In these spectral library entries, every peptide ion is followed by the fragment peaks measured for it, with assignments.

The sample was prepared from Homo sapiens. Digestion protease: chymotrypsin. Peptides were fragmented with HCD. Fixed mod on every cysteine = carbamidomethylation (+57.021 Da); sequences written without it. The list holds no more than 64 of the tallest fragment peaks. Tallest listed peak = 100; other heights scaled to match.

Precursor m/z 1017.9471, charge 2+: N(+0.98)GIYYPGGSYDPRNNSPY
156.077: 4
158.178: 3
158.289: 2
178.316: 3
197.129: 4
240.135: 2
258.145: 6 <a3>
277.155: 3 <int(IY)>
279.135: 13 <y2>
286.140: 20 <b3>
291.098: 5
299.139: 6 <int(YY-28)>
326.147: 2
327.134: 3 <int(YY)>
328.224: 26
336.120: 4
397.221: 3
399.152: 2
403.199: 5
404.183: 11
411.207: 2
421.209: 18 <a4>
425.216: 2
431.194: 3 <b4-18>
449.204: 22 <b4>
459.272: 9
480.258: 10
499.184: 3
539.253: 3
566.262: 2
567.247: 7
569.281: 3 <int(PRNNS)>
577.227: 14 <y5-17>
584.273: 21 <a5>
612.267: 11 <b5>
613.223: 2
614.226: 3
634.332: 4
703.312: 2 <y13-18(2+)>
703.809: 2 <y13-17(2+)>
712.318: 25 <y13(2+)>
740.291: 4
758.359: 6
793.849: 11 <y14(2+)>
830.382: 4 <y7-17>
847.408: 100 <y7>
854.418: 3
911.440: 5
960.973: 4
962.436: 2 <y8>
1008.990: 2
1125.499: 3 <y9>
1145.500: 4
1212.531: 3 <y10>
1269.600: 4
1326.579: 7 <y12>
1383.648: 7
1405.616: 2 <y13-18>
1406.607: 4 <y13-17>
1423.627: 91 <y13>
1555.733: 2
1586.690: 9 <y14>
1610.774: 4
1756.759: 2 <b16>
Estimated probability: 0.95

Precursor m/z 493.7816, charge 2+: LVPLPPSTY
126.055: 2
129.103: 2
136.076: 22 <immonium Y>
165.055: 19
166.087: 2
178.313: 4
182.082: 54 <y1>
183.150: 22 <int(PL-28)>
185.165: 59 <a2>
187.145: 2
189.087: 3 <int(ST)>
195.113: 3 <int(PP)>
197.129: 3 <int(VP)>
199.181: 2
201.124: 11
211.145: 24 <int(PL)>
212.140: 2
213.160: 26 <b2>
215.139: 4
226.156: 2
227.176: 2
229.119: 2
245.077: 2
264.135: 9 <int(PPS-18)>
265.119: 5 <y2-18>
265.161: 3
268.130: 2
279.171: 7
282.145: 17 <int(PPS)>
283.129: 18 <y2>
288.164: 2
308.198: 6 <int(PLP)>
310.213: 15 <b3>
334.141: 4
347.172: 4
365.183: 14
369.696: 33
383.193: 12 <int(PPST)>
401.204: 3
405.251: 4 <int(PLPP)>
407.266: 2 <int(VPLP)>
414.272: 3
423.298: 2 <b4>
467.215: 10 <y4>
474.272: 8
496.278: 3
516.315: 2
528.246: 30
546.257: 9 <y5-18>
547.325: 2
557.309: 7
564.268: 100 <y5>
565.335: 5
567.351: 2
575.320: 13
593.330: 14 <int(PLPPST)>
595.346: 6
626.339: 2
629.399: 4
738.383: 2
759.401: 3
774.404: 4 <y7>
777.488: 2 <a8>
805.482: 3 <b8>
Estimated probability: 0.99

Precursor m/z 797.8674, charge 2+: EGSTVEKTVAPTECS
133.043: 15 <immonium C(cam)>
181.098: 6 <int(PT-18)>
199.108: 6 <int(PT)>
248.071: 10 <y2-18>
249.055: 8
249.099: 4
266.081: 59 <y2>
268.094: 4
272.071: 13 <int(EC-18)>
290.082: 8 <int(EC)>
310.141: 14 <int(PTE-18)>
320.137: 6
328.152: 16 <int(PTE)>
339.131: 9
345.178: 7 <int(GSTV)>
357.142: 11 <b4-18>
359.103: 4
377.114: 6 <y3-18>
395.125: 10 <y3>
399.189: 6 <int(APTE)>
400.257: 9 <int(KTVA)>
428.216: 5
438.200: 11
446.227: 4 <a5>
456.211: 15 <b5-18>
460.188: 7
474.221: 5 <b5>
488.183: 16 <int(PTEC)>
496.173: 5 <y4>
511.290: 6
529.300: 12
559.220: 4
567.243: 4
575.215: 9 <y5-18>
585.254: 9 <b6-18>
593.226: 100 <y5>
603.264: 5 <b6>
628.369: 5
638.295: 26
657.365: 23
664.263: 34 <y6>
727.402: 7
729.417: 4
731.359: 7 <b7>
788.432: 5
788.927: 7
814.397: 10 <b8-18>
832.408: 12 <b8>
856.445: 6
895.456: 6
913.466: 25 <b9-18>
931.476: 21 <b9>
966.492: 8
984.503: 22 <b10-18>
992.475: 8 <y9>
1002.514: 67 <b10>
1121.518: 16 <y10>
1178.530: 5
1182.604: 5 <b12-18>
1200.614: 6 <b12>
1220.587: 6 <y11>
1275.585: 5
1311.647: 9 <b13-18>
1329.658: 17 <b13>
Estimated probability: 0.99

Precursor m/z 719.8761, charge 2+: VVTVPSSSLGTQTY
136.076: 8 <immonium Y>
165.055: 6
171.150: 34 <a2>
173.129: 14 <int(VT-28)>
182.082: 31 <y1>
183.113: 4 <int(VT-18)>
185.093: 4 <int(PS)>
199.145: 47 <b2>
201.124: 10 <int(VT)>
212.104: 3 <int(TQ-18)>
229.155: 3
230.114: 8 <int(TQ)>
237.124: 4
254.114: 3
256.166: 6
265.119: 6 <y2-18>
269.125: 4 <int(GTQ-18)>
282.182: 100 <b3-18>
283.130: 50 <y2>
287.136: 4 <int(GTQ)>
300.193: 64 <b3>
341.147: 4
353.256: 13
359.158: 4 <int(PSSS)>
371.267: 13 <a4>
381.251: 58 <b4-18>
388.184: 8 <int(GTQT)>
393.178: 10 <y3-18>
399.262: 12 <b4>
411.189: 6 <y3>
430.213: 4
436.221: 4
444.247: 4
454.231: 8
472.242: 9 <int(PSSSL)>
494.227: 3 <y4-18>
511.253: 3
511.745: 7
529.264: 5 <int(PSSSLG)>
551.248: 11 <y5-18>
571.310: 3
594.290: 5
612.301: 18
629.328: 3
630.312: 8
647.338: 5
664.332: 4 <y6-18>
682.343: 5 <y6>
711.370: 3 <precursor-17(2+)>
722.349: 4
740.360: 15
753.416: 4
758.370: 22
815.428: 4
823.397: 5
841.408: 15
852.485: 4 <b9-18>
859.418: 20
940.476: 4
1004.471: 8
1005.462: 6
1022.482: 35 <y10-18>
1040.492: 55 <y10>
1138.613: 3 <b12-18>
Estimated probability: 0.99

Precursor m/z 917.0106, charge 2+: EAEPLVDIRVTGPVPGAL
155.082: 10 <int(GP)>
164.087: 2
173.093: 2 <a2>
183.077: 4 <b2-18>
183.150: 3 <int(PL-28)>
198.124: 2
201.087: 4 <b2>
203.140: 4 <y2>
211.145: 3 <int(PL)>
226.119: 21 <int(PGA)>
227.103: 2 <int(EP)>
228.135: 4
244.130: 2
260.161: 3 <y3>
310.214: 2 <int(PLV)>
311.209: 3
324.193: 2
330.131: 3 <b3>
339.204: 3 <y4-18>
357.214: 100 <y4>
409.173: 3 <b4-18>
425.241: 4 <int(PLVD)>
438.236: 8
540.268: 3 <b5>
560.350: 2
569.277: 6
574.347: 4
610.359: 3 <y7>
621.314: 3
623.305: 2
623.806: 4
639.337: 4 <b6>
651.385: 3
686.903: 3
695.458: 2
723.453: 6
752.451: 3 <y15(2+)>
838.481: 3
894.543: 2
921.419: 3
922.422: 3
966.576: 6 <y10>
1023.550: 2 <b9>
1079.660: 9 <y11>
1119.691: 4
1122.618: 3 <b10>
1147.686: 28
1194.687: 21 <y12>
1205.655: 2 <b11-18>
1223.666: 7 <b11>
1228.581: 2
1229.577: 3
1245.600: 9
1246.603: 18
1258.719: 3
1276.729: 3 <y13-17>
1280.687: 4 <b12>
1293.755: 10 <y13>
1406.839: 2 <y14>
1430.803: 4
1448.814: 22 <a14>
1458.798: 10 <b14-18>
1476.809: 64 <b14>
1503.892: 15 <y15>
Estimated probability: 0.99